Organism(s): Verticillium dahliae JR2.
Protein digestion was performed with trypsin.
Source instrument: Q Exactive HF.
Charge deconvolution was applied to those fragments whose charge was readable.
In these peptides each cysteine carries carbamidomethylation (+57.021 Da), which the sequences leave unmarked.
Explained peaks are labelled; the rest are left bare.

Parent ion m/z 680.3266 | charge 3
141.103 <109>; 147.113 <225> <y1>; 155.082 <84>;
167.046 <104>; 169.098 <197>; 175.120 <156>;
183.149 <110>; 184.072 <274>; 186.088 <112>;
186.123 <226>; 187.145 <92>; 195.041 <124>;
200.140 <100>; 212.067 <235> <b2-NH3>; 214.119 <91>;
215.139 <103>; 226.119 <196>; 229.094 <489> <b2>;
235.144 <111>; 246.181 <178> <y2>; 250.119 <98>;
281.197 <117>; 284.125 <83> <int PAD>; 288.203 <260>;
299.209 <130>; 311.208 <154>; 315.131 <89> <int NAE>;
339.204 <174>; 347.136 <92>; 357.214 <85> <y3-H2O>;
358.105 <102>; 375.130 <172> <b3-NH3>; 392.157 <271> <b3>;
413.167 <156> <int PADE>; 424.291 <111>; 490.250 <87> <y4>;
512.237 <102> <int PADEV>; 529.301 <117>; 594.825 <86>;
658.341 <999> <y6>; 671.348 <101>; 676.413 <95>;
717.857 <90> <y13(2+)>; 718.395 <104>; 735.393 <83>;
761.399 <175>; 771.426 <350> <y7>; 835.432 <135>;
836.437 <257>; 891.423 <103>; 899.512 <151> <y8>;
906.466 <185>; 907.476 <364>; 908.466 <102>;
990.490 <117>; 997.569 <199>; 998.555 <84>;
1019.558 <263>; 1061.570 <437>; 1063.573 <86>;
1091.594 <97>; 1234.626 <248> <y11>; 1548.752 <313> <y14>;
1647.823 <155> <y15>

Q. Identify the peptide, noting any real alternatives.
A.
  NNYVNAEGDYKLPADEVK: 99%

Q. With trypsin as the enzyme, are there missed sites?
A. Total missed: 1 (after K11).

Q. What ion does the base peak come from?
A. m/z 658.341 is due to y6, that is, the last 6 residues (PADEVK), charge 1+.

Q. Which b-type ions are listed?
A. b2 and b3.

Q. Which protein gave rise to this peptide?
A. Importin N-terminal domain-containing protein (BJF96_g6215, A0A2J8FCX7), residues 68 to 85.